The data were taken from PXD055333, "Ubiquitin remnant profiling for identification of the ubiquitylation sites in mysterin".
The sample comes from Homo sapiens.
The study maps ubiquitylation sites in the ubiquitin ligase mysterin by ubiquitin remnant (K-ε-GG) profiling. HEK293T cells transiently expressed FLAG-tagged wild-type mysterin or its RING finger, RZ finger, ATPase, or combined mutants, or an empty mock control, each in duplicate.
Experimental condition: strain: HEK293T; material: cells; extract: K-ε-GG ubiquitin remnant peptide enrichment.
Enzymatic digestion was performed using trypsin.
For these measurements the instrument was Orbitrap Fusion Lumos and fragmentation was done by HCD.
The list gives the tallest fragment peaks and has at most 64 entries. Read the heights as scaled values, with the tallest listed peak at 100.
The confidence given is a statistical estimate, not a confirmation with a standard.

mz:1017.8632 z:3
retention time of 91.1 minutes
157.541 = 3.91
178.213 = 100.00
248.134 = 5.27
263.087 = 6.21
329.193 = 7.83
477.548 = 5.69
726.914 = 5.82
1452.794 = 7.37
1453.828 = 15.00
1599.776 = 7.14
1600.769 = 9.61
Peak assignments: y3 +PGR (329.193); y13 (1452.794); y13²⁺ (726.914); b2 +MM (263.087); b14 (1599.776); b14 13C (1600.769)
Leading candidate: MMITSQDVLHSWAVPTLGLK(gg)TDAIPGR - about even, 60%
Observed mass: 3050.568 Da